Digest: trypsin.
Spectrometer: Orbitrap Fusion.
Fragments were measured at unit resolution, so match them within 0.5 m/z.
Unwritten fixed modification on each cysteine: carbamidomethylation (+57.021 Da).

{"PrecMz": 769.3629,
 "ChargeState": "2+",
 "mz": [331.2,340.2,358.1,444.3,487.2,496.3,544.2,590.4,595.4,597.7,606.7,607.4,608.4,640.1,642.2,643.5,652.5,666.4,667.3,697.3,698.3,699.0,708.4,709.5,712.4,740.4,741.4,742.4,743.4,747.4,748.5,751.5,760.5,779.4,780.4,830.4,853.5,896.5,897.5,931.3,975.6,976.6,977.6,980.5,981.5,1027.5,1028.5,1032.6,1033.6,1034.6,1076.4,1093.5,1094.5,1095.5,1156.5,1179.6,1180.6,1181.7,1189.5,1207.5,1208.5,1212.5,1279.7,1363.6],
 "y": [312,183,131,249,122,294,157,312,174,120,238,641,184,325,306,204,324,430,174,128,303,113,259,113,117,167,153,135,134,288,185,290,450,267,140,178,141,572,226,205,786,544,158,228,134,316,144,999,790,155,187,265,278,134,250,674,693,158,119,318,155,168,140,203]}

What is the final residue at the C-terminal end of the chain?
Arginine, R.

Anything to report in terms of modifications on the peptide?
No, none.

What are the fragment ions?
- 331.2: y3 +GVR
- 444.3: y4 +L
- 607.4: y5 +Y
- 708.4: y6 +T
- 896.5: y8 +MG
- 1027.5: y9 +M
- 1156.5: y10 +E
- 652.5: y11 2+ +F
- 642.2: b5
- 830.4: b7 +MG
- 931.3: b8 +T
- 1094.5: b9 +Y
- 1207.5: b10 +L
- 1363.6: b12 +GV
- 747.4: y7-H2O
- 1076.4: b9-H2O
- 1189.5: b10-H2O
- 760.5: parent-H2O 2+
- 608.4: y5 isotope
- 709.5: y6 isotope
- 897.5: y8 isotope
- 1028.5: y9 isotope
- 1095.5: b9 isotope
- 1208.5: b10 isotope

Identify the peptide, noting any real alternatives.
AYFEMMGTYLGVR (99%)